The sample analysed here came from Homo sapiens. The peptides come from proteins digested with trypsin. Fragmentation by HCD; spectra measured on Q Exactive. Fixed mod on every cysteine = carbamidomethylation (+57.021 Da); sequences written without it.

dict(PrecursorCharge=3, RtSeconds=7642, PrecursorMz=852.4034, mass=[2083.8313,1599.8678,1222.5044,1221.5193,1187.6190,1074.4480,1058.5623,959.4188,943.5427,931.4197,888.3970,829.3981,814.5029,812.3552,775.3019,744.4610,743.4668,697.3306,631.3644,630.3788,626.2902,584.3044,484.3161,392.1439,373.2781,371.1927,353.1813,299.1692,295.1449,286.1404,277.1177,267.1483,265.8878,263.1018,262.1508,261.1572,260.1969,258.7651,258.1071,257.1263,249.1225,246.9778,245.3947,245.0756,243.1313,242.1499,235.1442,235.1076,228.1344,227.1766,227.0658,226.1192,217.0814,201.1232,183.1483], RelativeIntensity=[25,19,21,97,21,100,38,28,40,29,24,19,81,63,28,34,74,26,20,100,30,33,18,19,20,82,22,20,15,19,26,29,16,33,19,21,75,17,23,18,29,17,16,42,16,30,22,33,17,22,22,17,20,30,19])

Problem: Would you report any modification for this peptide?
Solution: None.

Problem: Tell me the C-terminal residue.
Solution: Lysine, i.e. K.

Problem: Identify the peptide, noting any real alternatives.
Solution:
  FDPDHYLADFFEDEAIEQILK - 0.99

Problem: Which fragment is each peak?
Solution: 630.38 = y5+, 1074.45 = b9+, 1221.52 = b10+, 371.19 = internal IEQ, 814.50 = y7+, 260.20 = y2+, 743.47 = y6+, 245.08 = internal ED, 943.54 = y8+, 1058.56 = y9+, 263.10 = b2+, 235.11 = a2+, 626.29 = internal PDHYL, 242.15 = internal QI, 267.15 = internal FF-CO, 249.12 = internal FE-CO, 959.42 = b8+, 775.30 = b6+, 697.33 = internal PDHYLA, 277.12 = internal FE, 888.40 = b7+, 258.11 = internal EQ, 353.18 = internal IEQ-H2O, 227.07 = internal ED-H2O, 227.18 = internal IL, 1187.62 = y10+, 217.08 = internal ED-CO, 373.28 = y3+, 392.14 = internal FED, 484.32 = y4-NH3+, 243.13 = internal IE, 295.14 = internal FF

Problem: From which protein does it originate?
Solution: Protein SHQ1 homolog (SHQ1, Q6PI26), residues 194 to 214.

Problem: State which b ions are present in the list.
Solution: b2, b6, b7, b8, b9 and b10.

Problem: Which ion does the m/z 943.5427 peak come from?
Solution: The ion y8+ accounts for m/z 943.5427: the last 8 residues (EAIEQILK), charge 1+.